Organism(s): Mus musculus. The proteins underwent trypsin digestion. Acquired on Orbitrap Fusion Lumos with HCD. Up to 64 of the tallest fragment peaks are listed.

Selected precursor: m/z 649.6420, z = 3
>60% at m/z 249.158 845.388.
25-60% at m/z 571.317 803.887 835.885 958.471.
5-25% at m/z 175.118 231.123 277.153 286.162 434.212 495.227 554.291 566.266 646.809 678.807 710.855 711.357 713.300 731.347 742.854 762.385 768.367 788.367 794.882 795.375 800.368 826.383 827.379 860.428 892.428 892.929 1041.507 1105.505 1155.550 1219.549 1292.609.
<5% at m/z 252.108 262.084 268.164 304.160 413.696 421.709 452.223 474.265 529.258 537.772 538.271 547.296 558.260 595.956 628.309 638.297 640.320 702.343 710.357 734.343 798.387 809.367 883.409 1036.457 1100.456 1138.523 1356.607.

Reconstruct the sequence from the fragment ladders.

The precursor m/z of 649.6420 at charge 3+ translates to a neutral mass of 1945.904 Da.

From the C-terminus, the y series, with water plus one proton (19.018) as its origin:
y1 175.118: +156.100 = R
y2 304.160: +129.042 = E
y ion 474.265: +170.105 = possibly A + V, or G + L/I (order not shown)
y ion 571.317: +97.052 = P
y ion 731.347: +160.030 = C(+57.02)
y ion 788.367: +57.020 = G
y ion 845.388: +57.021 = G
y ion 958.471: +113.083 = L/I
y ion 1105.505: +147.034 = M(+15.99)
y ion 1219.549: +114.044 = N
y ion 1356.607: +137.058 = H
What is left from the last y ion to MH+: 590.30 = a gap (residues unknown)

Result: (590.30 Da)HNM[Oxidation]LGGC[Carbamidomethyl]P(170.105 Da)ER, incomplete where a mass is shown. Any L could be I.

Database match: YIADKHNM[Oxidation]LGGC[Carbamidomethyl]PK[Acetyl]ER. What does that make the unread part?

YIADK accounts for the 590.30 gap (calc. 590.306).
K[Acetyl] accounts for the 170.105 gap (calc. 170.106).
Its calculated mass is 1945.914 Da, and the precursor gives 1945.904.

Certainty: 90%
Assignments:
175.118  y1
249.158  a2
252.108  internal HN
262.084  internal NM[Oxidation]
268.164  internal PK[Acetyl]
277.153  b2
286.162  y4^2+
304.160  y2
421.709  b7^2+
452.223  internal ADKH
474.265  y3
495.227  b8^2+
554.291  y4-17
571.317  y4
628.309  precursor-64^3+
646.809  y11-64^2+
678.807  y11^2+
710.357  b6-18
710.855  y12-64^2+
711.357  y12-64^2+ M+1
731.347  y5
734.343  y12-17^2+
742.854  y12^2+
768.367  y13-64^2+
788.367  y6
800.368  y13^2+
803.887  y14-64^2+
827.379  y7-18
835.885  y14^2+
845.388  y7
860.428  y15-64^2+
892.428  y15^2+
892.929  y15^2+ M+1
958.471  y8
1041.507  y9-64
1105.505  y9
1155.550  y10-64
1219.549  y10
1292.609  y11-64
1356.607  y11